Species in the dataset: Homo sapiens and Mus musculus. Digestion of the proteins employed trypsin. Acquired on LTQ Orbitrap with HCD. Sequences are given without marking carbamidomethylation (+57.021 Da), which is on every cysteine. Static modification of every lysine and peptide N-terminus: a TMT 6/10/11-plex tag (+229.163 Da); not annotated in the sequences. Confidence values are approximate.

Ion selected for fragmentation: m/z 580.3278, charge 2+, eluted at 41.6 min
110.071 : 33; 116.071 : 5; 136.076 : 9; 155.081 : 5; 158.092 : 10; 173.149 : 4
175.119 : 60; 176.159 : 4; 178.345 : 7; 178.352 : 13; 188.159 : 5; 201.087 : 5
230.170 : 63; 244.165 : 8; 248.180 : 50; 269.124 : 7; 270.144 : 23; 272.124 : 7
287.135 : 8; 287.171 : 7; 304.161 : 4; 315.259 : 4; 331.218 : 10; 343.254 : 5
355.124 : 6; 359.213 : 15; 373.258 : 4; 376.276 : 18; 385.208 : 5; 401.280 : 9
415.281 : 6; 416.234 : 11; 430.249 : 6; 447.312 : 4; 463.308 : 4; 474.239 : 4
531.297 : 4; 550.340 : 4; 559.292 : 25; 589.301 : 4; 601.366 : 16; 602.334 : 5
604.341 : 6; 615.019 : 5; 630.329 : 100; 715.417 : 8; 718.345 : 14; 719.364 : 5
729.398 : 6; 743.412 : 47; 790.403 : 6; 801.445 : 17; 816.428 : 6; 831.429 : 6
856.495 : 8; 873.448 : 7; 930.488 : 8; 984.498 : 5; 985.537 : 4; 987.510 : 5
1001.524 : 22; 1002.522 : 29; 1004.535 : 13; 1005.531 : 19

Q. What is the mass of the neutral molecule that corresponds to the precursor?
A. 1158.641 Da. Working: subtract the proton mass 1.00728 from the m/z, then multiply by 2.

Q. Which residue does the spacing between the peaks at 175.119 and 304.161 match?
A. Gap: 129.042 | Match: glutamate (E) | Residue mass: 129.043

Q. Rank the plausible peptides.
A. EAEALIER (0.99)

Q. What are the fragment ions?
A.
y1-NH3 158.092
y1 175.119
tag ion 230.170
int. AEA 272.124
y2-NH3 287.135
y2 304.161
a1 331.218
b1 359.213
int. AEAL 385.208
b2 430.249
a3 531.297
b3 559.292
y5 601.366
a4 602.334
b4 630.329
a5 715.417
b5 743.412
y7 801.445
b6 856.495
b7 985.537

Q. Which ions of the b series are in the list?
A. b1, b2, b3, b4, b5, b6 and b7.

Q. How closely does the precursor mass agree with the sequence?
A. Since the calculated m/z is 580.3296, the error works out to -3.2 ppm.